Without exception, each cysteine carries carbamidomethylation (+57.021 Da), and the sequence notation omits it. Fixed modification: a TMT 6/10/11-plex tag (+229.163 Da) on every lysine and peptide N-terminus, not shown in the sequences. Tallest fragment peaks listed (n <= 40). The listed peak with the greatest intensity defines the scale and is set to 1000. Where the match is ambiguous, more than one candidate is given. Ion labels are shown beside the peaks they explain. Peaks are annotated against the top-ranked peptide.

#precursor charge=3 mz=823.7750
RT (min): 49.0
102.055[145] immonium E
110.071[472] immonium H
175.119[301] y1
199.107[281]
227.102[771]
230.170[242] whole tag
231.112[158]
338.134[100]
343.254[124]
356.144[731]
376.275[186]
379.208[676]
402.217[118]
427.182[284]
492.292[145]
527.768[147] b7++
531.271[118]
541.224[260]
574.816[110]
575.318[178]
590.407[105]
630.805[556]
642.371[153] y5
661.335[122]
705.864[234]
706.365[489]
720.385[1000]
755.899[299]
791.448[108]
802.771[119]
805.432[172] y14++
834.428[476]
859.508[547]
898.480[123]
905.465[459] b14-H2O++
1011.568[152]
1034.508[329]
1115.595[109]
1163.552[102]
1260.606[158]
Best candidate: M[Oxidation]NQQLHGVSETMLIPLWAR
Match probability: 60%
Alternatives: DGKPEQWHTESRNNGVR via the M+1 peak 5%
Precursor neutral mass: 2468.303 Da
Likely interfering peptide: GDNTPAIIHFDVVPGDTLK (3+), giving y1 376.275, b2 402.217, y3 590.407, y6 859.508, b7 898.480, b8 1011.568

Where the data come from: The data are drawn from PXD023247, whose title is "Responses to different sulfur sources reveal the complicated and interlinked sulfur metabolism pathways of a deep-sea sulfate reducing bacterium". Sample species: Oceanidesulfovibrio marinus. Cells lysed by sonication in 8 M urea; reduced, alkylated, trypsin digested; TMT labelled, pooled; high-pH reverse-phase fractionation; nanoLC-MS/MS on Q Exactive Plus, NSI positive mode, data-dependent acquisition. Sample conditions: run type: fraction series; strain: CS1; material: cells. Digest: trypsin. Fragmentation by HCD; spectra measured on Q Exactive Plus.